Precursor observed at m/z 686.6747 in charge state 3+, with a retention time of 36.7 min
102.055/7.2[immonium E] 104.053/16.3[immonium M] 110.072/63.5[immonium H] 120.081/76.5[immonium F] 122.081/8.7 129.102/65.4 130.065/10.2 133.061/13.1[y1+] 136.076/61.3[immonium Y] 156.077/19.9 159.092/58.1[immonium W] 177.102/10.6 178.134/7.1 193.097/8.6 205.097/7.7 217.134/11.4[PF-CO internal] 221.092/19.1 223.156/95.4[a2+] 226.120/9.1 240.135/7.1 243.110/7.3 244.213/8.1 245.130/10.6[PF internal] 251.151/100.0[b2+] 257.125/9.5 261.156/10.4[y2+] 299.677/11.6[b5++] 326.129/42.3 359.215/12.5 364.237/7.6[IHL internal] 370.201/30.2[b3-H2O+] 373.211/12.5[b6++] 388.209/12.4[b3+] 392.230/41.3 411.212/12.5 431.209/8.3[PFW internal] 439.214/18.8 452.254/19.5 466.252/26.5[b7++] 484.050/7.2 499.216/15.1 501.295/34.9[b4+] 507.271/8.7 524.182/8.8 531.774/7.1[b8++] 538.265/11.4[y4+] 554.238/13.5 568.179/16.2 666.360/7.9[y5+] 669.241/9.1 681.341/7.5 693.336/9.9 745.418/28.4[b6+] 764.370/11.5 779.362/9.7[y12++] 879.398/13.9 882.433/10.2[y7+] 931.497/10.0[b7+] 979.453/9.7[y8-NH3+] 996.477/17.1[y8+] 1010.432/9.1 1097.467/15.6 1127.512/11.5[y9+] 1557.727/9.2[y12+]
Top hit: HIHLPFWMNSEKYNKN (99%)
Modifications: none; Explained intensity: 62%; Bonds covered: 12 of 15; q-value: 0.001; Protein match: Allergen Cr-PI (LOC103514781, A0A1S4EI64); Location: 237-252; Neutral mass: 2057.002 Da; Order not shown by the fragments: H1-I2, S10-E11, Y13-N14

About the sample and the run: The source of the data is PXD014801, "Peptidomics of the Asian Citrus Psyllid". Sample species: Diaphorina citri. No digest: the peptides were measured without adding a protease. The data come from Orbitrap Fusion Lumos.